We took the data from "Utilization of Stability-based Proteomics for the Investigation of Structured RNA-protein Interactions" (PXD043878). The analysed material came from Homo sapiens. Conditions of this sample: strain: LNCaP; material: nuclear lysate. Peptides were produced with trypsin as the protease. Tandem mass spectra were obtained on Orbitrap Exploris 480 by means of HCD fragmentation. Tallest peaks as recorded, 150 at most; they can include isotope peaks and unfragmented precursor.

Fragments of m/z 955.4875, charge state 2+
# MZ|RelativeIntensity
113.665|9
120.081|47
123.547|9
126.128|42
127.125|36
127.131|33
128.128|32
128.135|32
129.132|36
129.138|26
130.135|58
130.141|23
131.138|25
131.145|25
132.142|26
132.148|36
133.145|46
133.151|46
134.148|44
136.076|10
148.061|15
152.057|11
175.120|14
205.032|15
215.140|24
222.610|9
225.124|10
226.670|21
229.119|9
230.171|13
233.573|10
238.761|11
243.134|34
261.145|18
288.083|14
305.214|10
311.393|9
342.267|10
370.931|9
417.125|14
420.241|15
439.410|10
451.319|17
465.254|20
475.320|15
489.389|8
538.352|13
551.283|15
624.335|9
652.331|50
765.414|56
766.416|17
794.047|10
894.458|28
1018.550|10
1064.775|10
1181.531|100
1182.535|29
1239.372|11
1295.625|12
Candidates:
- [TMTpro]-DMTLEGDDLILEIE	very high, 99%
Modifications: a TMTpro tag on the N-terminus
Theoretical neutral mass: 1908.9563 Da
Error: +2.2 ppm
Cleavages seen: 8 of 13
Taxon: Homo sapiens
Observed mass: 1908.960 Da
Stretches of unproven order: G6-D8, L9-E12
Assignments:
126.128 tag reporter
127.125 tag reporter
127.131 tag reporter
128.128 tag reporter
128.135 tag reporter
129.132 tag reporter
129.138 tag reporter
130.135 tag reporter
130.141 tag reporter
131.138 tag reporter
131.145 tag reporter
132.142 tag reporter
132.148 tag reporter
133.145 tag reporter
133.151 tag reporter
134.148 tag reporter
148.061 y1
215.140 internal TL
229.119 internal DL
243.134 y2-H2O
261.145 y2
288.083 internal GDD
305.214 whole tag
417.125 internal EGDD
420.241 b1
551.283 b2
624.335 a3
652.331 b3
765.414 b4
766.416 b4 iso1
894.458 b5
1181.531 b8
1182.535 b8 iso1